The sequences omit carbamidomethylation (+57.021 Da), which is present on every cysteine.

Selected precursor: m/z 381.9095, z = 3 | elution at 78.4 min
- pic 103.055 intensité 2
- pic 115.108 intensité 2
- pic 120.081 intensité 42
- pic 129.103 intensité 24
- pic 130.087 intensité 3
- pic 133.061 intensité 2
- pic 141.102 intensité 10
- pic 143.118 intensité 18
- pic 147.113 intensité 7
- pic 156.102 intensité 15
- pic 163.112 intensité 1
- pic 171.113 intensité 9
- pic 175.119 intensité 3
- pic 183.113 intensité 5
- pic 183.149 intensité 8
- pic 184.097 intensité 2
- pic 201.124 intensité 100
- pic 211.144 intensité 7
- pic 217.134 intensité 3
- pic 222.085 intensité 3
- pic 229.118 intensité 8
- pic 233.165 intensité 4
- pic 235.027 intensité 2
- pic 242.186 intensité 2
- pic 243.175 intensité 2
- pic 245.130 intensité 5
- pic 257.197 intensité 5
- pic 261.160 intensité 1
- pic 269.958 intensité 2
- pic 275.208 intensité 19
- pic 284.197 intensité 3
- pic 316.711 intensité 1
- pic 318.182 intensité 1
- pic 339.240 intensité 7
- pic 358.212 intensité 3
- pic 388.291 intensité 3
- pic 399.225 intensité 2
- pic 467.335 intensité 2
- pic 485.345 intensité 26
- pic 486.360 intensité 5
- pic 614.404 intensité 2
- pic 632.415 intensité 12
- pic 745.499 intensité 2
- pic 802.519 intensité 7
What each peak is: 120.081 imm F, 129.103 y1-H2O, 130.087 y1-NH3, 143.118 internal LG-CO, 147.113 y1, 171.113 internal LG, 183.149 internal PI-CO, 201.124 a2, 211.144 internal PI, 217.134 internal FP-CO, 229.118 b2, 233.165 internal IF-CO, 242.186 internal IK, 243.175 y4 2+, 245.130 internal FP, 257.197 y2-H2O, 261.160 internal IF, 275.208 y2, 284.197 internal ILG, 316.711 y5 2+, 318.182 internal GIF, 339.240 internal PIK, 358.212 internal IFP, 388.291 y3, 399.225 b4, 467.335 y4-H2O, 485.345 y4, 632.415 y5, 745.499 y6, 802.519 y7
Call: DILGIFPIKK
Conf.: confident
Molecular formula: C56H94N12O13
Monoisotopic mass: 1142.7063 Da
Precursor mass error: +0.3 ppm
Protein match: Very-long-chain (3R)-3-hydroxyacyl-CoA dehydratase 4 (HACD4, Q5VWC8)
Position in protein: 220-229
Taxon: Homo sapiens
Neutral mass: 1142.707 Da
Order taken from the database: D1-I2

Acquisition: Taxon: Homo sapiens. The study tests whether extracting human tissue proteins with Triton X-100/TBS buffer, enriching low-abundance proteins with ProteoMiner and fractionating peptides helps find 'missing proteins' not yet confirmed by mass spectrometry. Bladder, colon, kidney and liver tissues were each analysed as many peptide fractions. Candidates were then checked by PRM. The proteins had been digested by trypsin. The fragmentation method was HCD.